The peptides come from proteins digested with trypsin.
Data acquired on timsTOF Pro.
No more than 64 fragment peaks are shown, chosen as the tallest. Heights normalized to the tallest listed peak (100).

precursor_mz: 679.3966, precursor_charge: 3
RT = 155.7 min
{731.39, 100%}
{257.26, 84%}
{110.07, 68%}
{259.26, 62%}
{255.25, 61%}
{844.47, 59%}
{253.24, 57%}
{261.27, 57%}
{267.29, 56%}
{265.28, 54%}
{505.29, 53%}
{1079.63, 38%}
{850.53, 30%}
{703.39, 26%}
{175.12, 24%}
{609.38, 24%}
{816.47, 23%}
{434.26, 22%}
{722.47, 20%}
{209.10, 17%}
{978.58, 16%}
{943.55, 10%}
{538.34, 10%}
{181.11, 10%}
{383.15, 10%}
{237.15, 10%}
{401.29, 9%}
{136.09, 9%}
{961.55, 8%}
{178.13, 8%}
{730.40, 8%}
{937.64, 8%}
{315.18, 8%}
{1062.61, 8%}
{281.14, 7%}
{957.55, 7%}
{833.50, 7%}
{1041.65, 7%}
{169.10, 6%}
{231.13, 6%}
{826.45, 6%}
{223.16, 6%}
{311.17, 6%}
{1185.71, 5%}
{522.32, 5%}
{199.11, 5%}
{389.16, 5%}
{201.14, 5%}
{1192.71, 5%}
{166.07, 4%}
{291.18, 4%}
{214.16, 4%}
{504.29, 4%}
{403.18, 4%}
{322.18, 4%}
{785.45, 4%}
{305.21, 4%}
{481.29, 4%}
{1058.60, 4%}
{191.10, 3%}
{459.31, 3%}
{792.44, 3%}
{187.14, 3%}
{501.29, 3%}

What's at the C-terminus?
R, that is, arginine.

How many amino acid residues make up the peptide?
15 amino acid residues.

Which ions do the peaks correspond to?
y1: 175.12
y3: 401.29
y4: 538.34
y5: 609.38
y6: 722.47
y7: 850.53
y8: 978.58
y9: 1079.63
y10: 1192.71
b1: 434.26
b2: 505.29
b4: 731.39
b5: 844.47
b6: 957.55
b7: 1058.60
y7-NH3: 833.50
y8-NH3: 961.55
y9-NH3: 1062.61
a4: 703.39
a5: 816.47
int. AP: 169.10
int. AH-CO: 181.11
int. AH: 209.10
int. LAH: 322.18
H immonium: 110.07

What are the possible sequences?
(+304.21)-EAPELITQQLAHLLR (99%)

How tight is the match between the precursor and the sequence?
Using the theoretical m/z of 679.3990, one obtains an error of -3.5 ppm.

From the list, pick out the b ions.
b1, b2, b4, b5, b6 and b7.